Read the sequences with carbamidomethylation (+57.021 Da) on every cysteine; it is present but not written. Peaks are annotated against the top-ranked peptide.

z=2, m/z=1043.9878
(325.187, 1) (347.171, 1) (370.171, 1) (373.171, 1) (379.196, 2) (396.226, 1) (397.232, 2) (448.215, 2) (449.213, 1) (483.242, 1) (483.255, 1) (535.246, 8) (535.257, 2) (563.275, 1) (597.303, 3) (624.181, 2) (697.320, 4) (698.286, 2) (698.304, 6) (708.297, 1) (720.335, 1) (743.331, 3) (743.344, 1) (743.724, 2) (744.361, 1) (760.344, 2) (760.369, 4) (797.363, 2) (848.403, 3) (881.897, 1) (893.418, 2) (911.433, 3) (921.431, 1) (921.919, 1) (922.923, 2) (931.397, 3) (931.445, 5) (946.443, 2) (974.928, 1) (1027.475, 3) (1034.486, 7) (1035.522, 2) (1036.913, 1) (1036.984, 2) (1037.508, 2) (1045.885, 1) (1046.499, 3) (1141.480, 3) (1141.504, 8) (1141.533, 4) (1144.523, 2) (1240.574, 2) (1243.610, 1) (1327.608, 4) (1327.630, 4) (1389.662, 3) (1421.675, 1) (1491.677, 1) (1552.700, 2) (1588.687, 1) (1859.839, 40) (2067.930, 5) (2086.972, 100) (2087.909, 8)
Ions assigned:
- 347.171: y3 +GDR
- 448.215: y4 +T
- 535.246: y5 +S
- 698.304: y6 +Y
- 797.363: y7 +V
- 1141.504: y10 +SEQ
- 1240.574: y11 +V
- 1327.608: y12 +S
- 881.897: y16²⁺
- 1859.839: y17 +P
- 325.187: b3 +LNP
- 396.226: b4 +A
- 483.255: b5 +S
- 597.303: b6 +N
- 760.369: b7 +Y
- 1389.662: b13
- 1552.700: b14 +Y
- 921.431: y17-H2O²⁺
- 921.919: y17-NH3²⁺
- 379.196: b4-NH3
- 743.331: b7-NH3
- 1144.523: b11-H2O
- 2086.972: prec
- 370.171: internal NPAS
Candidates, best first:
#1 LNPASNYSVSEQVYSTGDR	99%
Molecular formula: C88H135N25O34; Calculated monoisotopic mass: 2085.9603 Da; Explained intensity: 68%; Backbone bonds with an ion: 13 of 18; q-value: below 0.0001; Residues the ladder does not order: L1-N2, S10-Q12, G17-R19

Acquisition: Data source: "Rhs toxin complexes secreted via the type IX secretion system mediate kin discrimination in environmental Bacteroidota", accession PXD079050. Sample source (organism): Chryseobacterium nematophagum. Digestion enzyme: trypsin. The mass spectrometer used for acquisition was timsTOF HT.